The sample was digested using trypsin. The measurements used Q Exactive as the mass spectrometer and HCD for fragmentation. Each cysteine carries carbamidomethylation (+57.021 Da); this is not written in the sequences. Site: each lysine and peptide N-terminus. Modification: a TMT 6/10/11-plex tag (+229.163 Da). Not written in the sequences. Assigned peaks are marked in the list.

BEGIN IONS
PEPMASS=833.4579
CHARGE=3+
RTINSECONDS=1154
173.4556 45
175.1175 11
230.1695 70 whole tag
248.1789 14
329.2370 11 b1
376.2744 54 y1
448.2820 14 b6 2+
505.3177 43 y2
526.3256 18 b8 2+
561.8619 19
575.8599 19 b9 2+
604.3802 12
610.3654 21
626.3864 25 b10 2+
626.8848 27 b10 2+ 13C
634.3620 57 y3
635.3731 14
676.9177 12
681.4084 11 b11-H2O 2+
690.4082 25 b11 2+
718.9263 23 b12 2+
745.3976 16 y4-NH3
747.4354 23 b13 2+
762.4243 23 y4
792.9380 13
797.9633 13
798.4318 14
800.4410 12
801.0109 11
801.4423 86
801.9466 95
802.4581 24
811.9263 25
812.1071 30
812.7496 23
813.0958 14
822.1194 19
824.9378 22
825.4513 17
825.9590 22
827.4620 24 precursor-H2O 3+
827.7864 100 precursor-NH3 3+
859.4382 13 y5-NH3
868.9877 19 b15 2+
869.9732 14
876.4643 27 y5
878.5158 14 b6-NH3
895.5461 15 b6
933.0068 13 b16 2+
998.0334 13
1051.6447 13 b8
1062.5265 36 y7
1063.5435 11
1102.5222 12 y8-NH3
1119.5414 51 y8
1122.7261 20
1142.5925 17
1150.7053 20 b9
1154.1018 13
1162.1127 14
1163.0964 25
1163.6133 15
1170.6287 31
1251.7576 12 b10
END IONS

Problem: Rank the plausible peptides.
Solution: VIRPAEVGVTQGGENQEEK (99%)

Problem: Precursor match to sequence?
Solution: We calculate m/z 833.4587, so the error is -0.9 ppm.